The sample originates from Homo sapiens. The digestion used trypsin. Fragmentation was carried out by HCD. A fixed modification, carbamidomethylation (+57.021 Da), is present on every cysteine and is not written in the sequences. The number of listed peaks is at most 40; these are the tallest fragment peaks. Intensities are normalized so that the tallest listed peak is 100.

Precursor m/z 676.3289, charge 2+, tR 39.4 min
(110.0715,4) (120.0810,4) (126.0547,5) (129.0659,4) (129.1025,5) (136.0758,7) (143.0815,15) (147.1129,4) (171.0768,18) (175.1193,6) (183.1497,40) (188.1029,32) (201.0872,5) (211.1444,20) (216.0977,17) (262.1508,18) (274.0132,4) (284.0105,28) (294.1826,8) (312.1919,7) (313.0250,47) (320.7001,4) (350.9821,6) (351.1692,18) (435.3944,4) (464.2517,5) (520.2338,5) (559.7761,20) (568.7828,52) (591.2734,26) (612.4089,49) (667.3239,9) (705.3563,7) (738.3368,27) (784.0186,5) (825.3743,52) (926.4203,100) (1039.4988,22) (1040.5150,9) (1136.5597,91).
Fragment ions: 175.1193 (y1 +R), 262.1508 (y2 +S), 520.2338 (y4 +EE), 591.2734 (y5 +A), 738.3368 (y6 +F), 825.3743 (y7 +S), 926.4203 (y8 +T), 1039.4988 (y9 +L), 1136.5597 (y10 +P), 568.7828 (y10++), 216.0977 (b2 +NT), 559.7761 (y10-H2O++), 188.1029 (a2), 667.3239 (precursor-H2O++), 183.1497 (PL-CO internal), 201.0872 (AE internal), 211.1444 (PL internal), 294.1826 (TPL-H2O internal), 312.1919 (TPL internal), 120.0810 (imm F)
Assignment: NTPLTSFAEESR (confident)
Modified residues: none
Chemical formula: C57H90N16O22
Precursor error: +1.2 ppm
Explained intensity: 69%
Protein: Cas scaffolding protein family member 4 (CASS4, Q9NQ75)
Protein's organism: Homo sapiens
Order taken from the database: N1-T2